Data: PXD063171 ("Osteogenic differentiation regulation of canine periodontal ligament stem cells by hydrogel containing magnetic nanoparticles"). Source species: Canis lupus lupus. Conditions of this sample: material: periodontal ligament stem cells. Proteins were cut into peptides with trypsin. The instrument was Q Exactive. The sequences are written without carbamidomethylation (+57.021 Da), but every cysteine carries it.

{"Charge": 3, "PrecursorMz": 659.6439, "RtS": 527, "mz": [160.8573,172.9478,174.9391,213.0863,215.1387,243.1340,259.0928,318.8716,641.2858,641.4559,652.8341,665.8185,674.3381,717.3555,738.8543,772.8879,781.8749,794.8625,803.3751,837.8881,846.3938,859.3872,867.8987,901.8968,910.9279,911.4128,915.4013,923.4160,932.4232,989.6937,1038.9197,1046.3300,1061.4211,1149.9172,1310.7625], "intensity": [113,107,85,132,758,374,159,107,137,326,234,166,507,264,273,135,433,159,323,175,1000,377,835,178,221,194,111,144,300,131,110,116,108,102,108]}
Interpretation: LEEEEGETTK(carb)AEQERR (35%)
Identified fragments: 867.8987 -> y14(2+), 215.1387 -> a2, 674.3381 -> y11(2+), 859.3872 -> y14-NH3(2+), 243.1340 -> b2, 803.3751 -> y13(2+), 932.4232 -> y15(2+), 738.8543 -> y12(2+), 717.3555 -> y5, 901.8968 -> b15(2+), 665.8185 -> y11-NH3(2+), 259.0928 -> internal EE, 794.8625 -> y13-NH3(2+), 923.4160 -> y15-H2O(2+)